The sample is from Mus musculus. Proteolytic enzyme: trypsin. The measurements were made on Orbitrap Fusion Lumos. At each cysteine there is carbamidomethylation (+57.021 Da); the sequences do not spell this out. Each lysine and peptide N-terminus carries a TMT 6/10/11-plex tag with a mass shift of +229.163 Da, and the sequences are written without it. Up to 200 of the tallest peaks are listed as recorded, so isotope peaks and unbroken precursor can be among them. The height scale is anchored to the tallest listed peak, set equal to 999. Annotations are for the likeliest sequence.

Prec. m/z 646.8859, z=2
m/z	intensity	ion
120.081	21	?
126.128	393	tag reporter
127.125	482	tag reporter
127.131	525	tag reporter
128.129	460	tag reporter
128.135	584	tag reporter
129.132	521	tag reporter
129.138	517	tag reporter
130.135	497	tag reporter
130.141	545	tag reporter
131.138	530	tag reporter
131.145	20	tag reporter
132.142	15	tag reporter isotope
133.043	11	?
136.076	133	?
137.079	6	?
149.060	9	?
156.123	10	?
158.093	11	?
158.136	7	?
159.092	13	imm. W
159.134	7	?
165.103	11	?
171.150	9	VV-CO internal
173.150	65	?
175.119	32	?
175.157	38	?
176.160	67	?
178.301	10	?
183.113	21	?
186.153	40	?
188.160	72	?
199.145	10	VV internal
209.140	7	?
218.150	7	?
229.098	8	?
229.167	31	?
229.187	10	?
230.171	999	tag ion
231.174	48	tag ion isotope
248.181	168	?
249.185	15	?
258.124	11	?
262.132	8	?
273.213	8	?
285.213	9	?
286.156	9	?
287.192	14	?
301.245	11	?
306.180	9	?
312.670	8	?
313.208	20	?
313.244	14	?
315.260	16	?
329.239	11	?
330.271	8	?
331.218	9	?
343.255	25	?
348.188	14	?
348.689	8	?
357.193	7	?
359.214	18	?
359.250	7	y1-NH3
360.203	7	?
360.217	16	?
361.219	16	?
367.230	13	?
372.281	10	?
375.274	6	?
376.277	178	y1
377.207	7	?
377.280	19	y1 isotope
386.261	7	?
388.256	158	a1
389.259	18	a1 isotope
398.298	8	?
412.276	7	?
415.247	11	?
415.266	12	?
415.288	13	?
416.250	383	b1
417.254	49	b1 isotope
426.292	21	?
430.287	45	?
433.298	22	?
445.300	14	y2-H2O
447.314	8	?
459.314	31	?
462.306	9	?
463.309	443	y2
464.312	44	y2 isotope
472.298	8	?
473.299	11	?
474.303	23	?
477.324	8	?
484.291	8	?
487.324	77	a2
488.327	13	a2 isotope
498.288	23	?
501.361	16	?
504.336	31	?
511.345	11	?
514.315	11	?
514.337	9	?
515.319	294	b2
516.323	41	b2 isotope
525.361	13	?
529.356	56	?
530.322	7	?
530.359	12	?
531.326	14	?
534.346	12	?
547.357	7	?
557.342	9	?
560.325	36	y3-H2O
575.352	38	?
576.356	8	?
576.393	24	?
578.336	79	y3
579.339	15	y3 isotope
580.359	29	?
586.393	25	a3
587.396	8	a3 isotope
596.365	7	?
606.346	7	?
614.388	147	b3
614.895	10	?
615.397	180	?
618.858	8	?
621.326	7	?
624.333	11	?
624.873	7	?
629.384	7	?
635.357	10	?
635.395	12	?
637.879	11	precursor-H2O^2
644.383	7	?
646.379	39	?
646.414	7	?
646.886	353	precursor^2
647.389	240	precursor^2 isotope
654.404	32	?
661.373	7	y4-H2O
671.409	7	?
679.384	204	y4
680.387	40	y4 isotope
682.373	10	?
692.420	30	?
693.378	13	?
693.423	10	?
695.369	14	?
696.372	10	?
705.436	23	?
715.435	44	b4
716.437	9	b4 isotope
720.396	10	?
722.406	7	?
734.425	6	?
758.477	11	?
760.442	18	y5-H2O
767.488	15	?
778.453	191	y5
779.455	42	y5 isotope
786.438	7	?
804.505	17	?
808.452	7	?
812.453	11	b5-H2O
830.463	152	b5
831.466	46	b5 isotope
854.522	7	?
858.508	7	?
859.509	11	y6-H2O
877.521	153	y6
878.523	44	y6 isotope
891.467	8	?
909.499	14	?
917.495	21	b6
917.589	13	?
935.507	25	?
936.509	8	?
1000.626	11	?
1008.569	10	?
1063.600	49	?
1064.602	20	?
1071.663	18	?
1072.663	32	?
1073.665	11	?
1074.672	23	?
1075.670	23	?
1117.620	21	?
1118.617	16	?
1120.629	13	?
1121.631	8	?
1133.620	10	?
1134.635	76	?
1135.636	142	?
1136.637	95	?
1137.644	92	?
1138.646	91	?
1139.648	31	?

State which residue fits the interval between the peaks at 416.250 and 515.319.
Taking the difference yields 99.069, in agreement with valine (V), residue mass 99.068.

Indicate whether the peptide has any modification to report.
No, nothing to report.

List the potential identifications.
1. WVVTDSK - 0.99

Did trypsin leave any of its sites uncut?
Zero missed sites.

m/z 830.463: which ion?
You are looking at b5 at m/z 830.463, which corresponds to the first 5 residues (WVVTD), charge 1+.

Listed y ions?
y1, y2, y3, y4, y5 and y6.

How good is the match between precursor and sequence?
The theoretical m/z is 646.8844, which gives an error of +2.4 ppm.